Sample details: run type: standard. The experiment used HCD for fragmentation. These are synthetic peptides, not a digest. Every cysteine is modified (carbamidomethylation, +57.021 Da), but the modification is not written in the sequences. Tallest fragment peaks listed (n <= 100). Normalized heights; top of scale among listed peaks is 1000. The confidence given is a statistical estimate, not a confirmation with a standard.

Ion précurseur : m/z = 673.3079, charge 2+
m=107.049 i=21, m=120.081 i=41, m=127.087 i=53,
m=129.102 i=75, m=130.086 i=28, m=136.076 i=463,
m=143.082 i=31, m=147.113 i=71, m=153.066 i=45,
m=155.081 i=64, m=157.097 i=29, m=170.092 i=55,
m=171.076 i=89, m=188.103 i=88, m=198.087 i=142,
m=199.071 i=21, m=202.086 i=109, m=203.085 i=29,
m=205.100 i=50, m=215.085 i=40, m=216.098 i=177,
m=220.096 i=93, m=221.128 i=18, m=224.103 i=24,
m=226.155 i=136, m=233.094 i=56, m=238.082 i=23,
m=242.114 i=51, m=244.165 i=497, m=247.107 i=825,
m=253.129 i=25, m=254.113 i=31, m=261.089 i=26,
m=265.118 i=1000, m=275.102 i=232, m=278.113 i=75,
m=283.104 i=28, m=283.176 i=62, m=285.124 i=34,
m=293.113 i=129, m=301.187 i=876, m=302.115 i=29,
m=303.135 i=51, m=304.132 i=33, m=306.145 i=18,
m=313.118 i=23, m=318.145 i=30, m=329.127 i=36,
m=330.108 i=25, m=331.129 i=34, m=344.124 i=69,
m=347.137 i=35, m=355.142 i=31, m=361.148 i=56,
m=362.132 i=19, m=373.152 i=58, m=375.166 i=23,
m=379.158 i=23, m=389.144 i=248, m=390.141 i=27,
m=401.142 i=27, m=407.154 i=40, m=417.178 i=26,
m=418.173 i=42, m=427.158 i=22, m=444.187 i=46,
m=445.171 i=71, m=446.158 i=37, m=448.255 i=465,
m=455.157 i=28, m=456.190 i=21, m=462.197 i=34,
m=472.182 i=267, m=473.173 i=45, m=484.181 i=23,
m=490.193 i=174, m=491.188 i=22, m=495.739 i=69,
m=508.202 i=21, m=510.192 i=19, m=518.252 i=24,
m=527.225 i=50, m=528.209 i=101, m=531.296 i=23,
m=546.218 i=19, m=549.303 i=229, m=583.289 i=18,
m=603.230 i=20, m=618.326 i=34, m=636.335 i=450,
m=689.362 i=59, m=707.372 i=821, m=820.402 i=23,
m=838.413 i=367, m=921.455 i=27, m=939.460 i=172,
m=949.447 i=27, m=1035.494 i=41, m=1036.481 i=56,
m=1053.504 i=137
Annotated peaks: 147.11 y_1; 244.17 y_2; 301.19 y_3; 448.26 y_4; 549.30 y_5; 636.34 y_6; 707.37 y_7; 838.41 y_8; 939.46 y_9; 1053.50 y_10; 293.11 b_2; 407.15 b_3; 508.20 b_4; 129.10 y_1-H2O; 130.09 y_1-NH3; 226.16 y_2-H2O; 283.18 y_3-H2O; 531.30 y_5-H2O; 618.33 y_6-H2O; 689.36 y_7-H2O; 820.40 y_8-H2O; 921.46 y_9-H2O; 1035.49 y_10-H2O; 1036.48 y_10-NH3; 518.25 y_10-H2O++; 275.10 b_2-H2O; 389.14 b_3-H2O; 490.19 b_4-H2O; 265.12 a_2; 379.16 a_3; 127.09 GP-CO internal; 155.08 GP internal; 188.10 NT-CO internal; 198.09 NT-H2O internal; 203.09 MA internal; 205.10 TM-CO internal; 215.09 TM-H2O internal; 216.10 NT internal; 233.09 TM internal; 278.11 YN internal; 304.13 TMA internal; 306.15 TFG internal; 329.13 NTM-H2O internal; 347.14 NTM internal; 418.17 NTMA internal; 120.08 immonium F; 136.08 immonium Y
Proposed peptide: EYNTMASTFGPK [firm, 99%]
PTMs: none; Chemical formula: C59H88N14O20S; Mass error: -0.6 ppm; Bonds covered: 10 of 11; Precursor neutral mass: 1344.601 Da; Order not fixed by the main ion series: E1-Y2